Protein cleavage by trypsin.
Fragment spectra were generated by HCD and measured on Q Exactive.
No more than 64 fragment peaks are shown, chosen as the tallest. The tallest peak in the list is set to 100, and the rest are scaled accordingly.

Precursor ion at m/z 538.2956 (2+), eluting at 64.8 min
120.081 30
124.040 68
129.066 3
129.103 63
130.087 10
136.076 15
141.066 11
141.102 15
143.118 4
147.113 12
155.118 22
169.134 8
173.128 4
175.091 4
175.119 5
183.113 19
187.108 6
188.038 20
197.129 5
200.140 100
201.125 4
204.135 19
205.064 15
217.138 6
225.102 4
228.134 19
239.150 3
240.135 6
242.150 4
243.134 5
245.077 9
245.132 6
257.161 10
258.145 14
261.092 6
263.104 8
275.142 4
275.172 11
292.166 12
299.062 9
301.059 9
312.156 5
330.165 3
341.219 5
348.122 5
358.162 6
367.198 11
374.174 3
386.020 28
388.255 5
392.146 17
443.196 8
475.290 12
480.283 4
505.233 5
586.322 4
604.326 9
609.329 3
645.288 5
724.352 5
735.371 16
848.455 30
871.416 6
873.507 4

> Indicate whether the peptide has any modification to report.
No, none to report.

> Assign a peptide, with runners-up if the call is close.
NILMESLQK, very high, 99%

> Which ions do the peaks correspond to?
y1 147.113
y2 275.172
y3 388.255
y4 475.290
y5 604.326
y6 735.371
y7 848.455
b2 228.134
b3 341.219
y1-H2O 129.103
y1-NH3 130.087
y2-H2O 257.161
y2-NH3 258.145
y5-H2O 586.322
a2 200.140
int(ESL-H2O) 312.156
int(ESL) 330.165
int(MES) 348.122
int(LME) 374.174

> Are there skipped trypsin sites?
The peptide contains none.

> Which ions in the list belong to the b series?
b2 and b3.